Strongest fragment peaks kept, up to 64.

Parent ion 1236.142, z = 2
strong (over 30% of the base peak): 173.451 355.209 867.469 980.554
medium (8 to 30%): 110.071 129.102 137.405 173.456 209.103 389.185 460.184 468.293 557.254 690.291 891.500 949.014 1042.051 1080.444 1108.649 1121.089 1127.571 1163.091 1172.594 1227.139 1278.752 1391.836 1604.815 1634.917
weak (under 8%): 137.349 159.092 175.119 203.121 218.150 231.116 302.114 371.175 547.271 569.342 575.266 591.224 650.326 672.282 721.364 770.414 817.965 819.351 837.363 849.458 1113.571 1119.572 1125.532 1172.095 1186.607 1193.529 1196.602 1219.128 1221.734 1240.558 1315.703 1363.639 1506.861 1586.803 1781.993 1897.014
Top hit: VMGTWDFGADLGLKLPSNTLHAK - 0.99
Modifications: none | Formula: C112H175N29O32S | Share of listed intensity explained: 83% | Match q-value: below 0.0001 | Source protein: Aldehyde oxidoreductase (SMUL_2101, A0AA86AMD8) | Residues: 189-211 | Taxon: Sulfurospirillum multivorans | Residues whose order the peaks leave open: G3-T4, G8-A9, S17-N18
Annotation: 110.071 is H immonium, 129.102 is y1-H2O, 159.092 is W immonium, 203.121 is a2, 209.103 is internal HA, 218.150 is y2, 231.116 is b2, 302.114 is internal WD, 355.209 is y3, 371.175 is b4-H2O, 389.185 is b4, 460.184 is internal GTWD, 468.293 is y4, 547.271 is a5, 557.254 is b5-H2O, 569.342 is y5, 575.266 is b5, 650.326 is internal PSNTLH, 672.282 is b6-H2O, 690.291 is b6, 770.414 is y7, 817.965 is y16++, 819.351 is b7-H2O, 837.363 is b7, 849.458 is y8-H2O, 867.469 is y8, 891.500 is y17++, 949.014 is y18++, 980.554 is y9, 1042.051 is y19++, 1080.444 is b10, 1108.649 is y10, 1121.089 is y21++, 1127.571 is b21++, 1163.091 is b22++, 1186.607 is y22++, 1193.529 is b11, 1221.734 is y11, 1227.139 is precursor-H2O++, 1278.752 is y12, 1363.639 is b13, 1391.836 is y13, 1506.861 is y14, 1586.803 is b15-H2O, 1604.815 is b15, 1634.917 is y16, 1781.993 is y17, 1897.014 is y18

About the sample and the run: Organisms in this study: Sulfurospirillum multivorans and Sulfurospirillum cavolei NBRC 109482. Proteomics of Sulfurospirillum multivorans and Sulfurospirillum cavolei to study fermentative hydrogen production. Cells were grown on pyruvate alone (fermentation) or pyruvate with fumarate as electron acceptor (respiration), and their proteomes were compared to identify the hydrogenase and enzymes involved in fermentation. Sample details: material: cells; extract: crude extract, short SDS gel cleanup. Protein digestion was performed with trypsin. The measurements used Orbitrap Fusion as the mass spectrometer and HCD for fragmentation.